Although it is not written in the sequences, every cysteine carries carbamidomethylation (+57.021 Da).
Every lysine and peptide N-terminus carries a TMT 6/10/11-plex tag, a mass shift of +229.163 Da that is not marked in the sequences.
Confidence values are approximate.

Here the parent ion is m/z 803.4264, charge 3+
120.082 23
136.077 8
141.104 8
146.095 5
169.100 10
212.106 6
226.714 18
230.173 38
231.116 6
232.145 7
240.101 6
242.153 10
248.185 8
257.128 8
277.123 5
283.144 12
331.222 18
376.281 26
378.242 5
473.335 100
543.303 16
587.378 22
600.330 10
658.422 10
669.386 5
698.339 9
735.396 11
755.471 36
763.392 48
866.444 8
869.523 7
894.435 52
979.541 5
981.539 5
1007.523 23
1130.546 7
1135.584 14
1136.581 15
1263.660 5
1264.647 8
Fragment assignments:
120.08,Imm-F
136.08,Imm-Y
141.10,int. PA-CO
169.10,int. PA
212.11,int. NP
230.17,whole tag
242.15,int. LQ
257.13,int. QQ
277.12,int. FE
283.14,int. NPA
331.22,b1
376.28,y1
378.24,y5++
473.34,y2
543.30,b3
587.38,y3
600.33,b4
658.42,y4
735.40,a5
755.47,y5
763.39,b5
866.44,a6
869.52,y6
894.44,b6
981.54,y7-NH3
1007.52,b7
1135.58,b8
1136.58,b8 isotope
1263.66,b9
Best candidate: TPN(deam)GYMLQQFENPANPK
Probability correct: 98%
Close rivals: none found
PTMs: deamidation on N3; Molecular formula: C102[13C]8H168N24[15N]2O32S; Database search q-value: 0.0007; Observed mass: 2407.257 Da; Order not fixed by the main ion series: P2-N3, F10-E11

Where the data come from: This sample is of Arabidopsis thaliana origin. Sample conditions: material: whole seedlings. Digest: trypsin. MS2 spectra: HCD, acquired on Q Exactive.